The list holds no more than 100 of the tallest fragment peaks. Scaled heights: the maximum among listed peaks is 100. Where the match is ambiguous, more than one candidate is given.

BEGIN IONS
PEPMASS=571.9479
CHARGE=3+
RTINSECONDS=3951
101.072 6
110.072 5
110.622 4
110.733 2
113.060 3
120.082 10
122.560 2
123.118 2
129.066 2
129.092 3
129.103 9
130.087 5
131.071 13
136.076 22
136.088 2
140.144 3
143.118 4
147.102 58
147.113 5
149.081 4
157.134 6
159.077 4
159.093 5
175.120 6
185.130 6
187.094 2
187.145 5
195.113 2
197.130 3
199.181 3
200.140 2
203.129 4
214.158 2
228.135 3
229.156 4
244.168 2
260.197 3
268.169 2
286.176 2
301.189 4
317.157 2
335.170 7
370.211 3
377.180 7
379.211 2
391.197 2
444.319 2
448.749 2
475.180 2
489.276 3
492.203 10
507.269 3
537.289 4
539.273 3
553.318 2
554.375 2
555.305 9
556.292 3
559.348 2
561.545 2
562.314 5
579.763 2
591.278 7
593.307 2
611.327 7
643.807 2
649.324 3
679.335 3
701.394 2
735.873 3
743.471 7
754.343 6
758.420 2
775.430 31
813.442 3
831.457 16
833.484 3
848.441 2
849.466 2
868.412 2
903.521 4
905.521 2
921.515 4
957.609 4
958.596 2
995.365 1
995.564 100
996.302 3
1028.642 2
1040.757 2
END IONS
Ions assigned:
m/z 175.120: y1+
m/z 377.180: y3+
m/z 492.203: y4+
m/z 591.278: y5+
m/z 754.343: y6+
m/z 370.211: b3+
m/z 556.292: b4+
m/z 475.180: y4-NH3+
m/z 101.072: a1+
m/z 214.158: a2+
m/z 136.076: imm. Y
m/z 159.093: imm. W
Suggested sequence: QIQWYQLYVN(deam)SDR (good, 85%)
Mods: deamidation on N10
Molecular formula: C78H112N20O24
Theoretical neutral mass: 1712.8158 Da
Error: +3.5 ppm
Explained intensity: 15%
Cleavages seen: 7 of 12
Order not shown by the fragments: Q1-Q3, Y5-L7, S11-D12

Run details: The specimen is from Saccharomyces cerevisiae. Sample details: material: mitochondria; genotype: wild type; method: Orbitrap Exploris 480, DDA positive mode. Protein digestion was performed with trypsin. Ion dissociation was performed by HCD.